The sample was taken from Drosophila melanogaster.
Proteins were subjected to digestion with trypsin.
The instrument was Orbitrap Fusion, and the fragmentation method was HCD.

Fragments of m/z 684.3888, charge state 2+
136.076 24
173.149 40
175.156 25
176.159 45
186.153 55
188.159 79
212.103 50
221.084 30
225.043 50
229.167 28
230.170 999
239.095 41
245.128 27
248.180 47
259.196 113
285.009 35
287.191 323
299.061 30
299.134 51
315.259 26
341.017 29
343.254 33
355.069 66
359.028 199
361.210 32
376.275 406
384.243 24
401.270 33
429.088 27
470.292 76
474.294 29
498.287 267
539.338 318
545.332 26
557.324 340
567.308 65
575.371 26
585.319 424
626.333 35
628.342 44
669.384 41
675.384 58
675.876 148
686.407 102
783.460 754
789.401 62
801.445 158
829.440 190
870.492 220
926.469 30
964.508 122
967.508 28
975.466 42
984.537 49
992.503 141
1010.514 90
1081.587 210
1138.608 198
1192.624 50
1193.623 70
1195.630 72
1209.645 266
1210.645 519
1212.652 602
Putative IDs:
1) [+229.1629]-GPNSPFYK[+229.1629] (prob. 0.99)
PTMs: a TMT 6/10/11-plex tag on the N-terminus and a TMT 6/10/11-plex tag on K8 | Elemental formula: C59[13C]8H100N12[15N]2O16 | Backbone bonds with an ion: 7 of 7 | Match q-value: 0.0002 | Protein's organism: Drosophila melanogaster | Measured neutral mass: 1366.763 Da
Peak assignments: 136.076: imm(Y) | 212.103: int PN | 230.170: whole tag | 245.128: int PF | 259.196: a1 | 287.191: b1 | 299.134: int PNS | 376.275: y1 | 384.243: b2 | 470.292: a3 | 498.287: b3 | 539.338: y2 | 557.324: a4 | 567.308: b4-H2O | 585.319: b4 | 669.384: y3-NH3 | 675.384: prec-H2O++ | 675.876: prec-NH3++ | 686.407: y3 | 783.460: y4 | 801.445: a6 | 829.440: b6 | 870.492: y5 | 964.508: a7 | 967.508: y6-NH3 | 984.537: y6 | 992.503: b7 | 1081.587: y7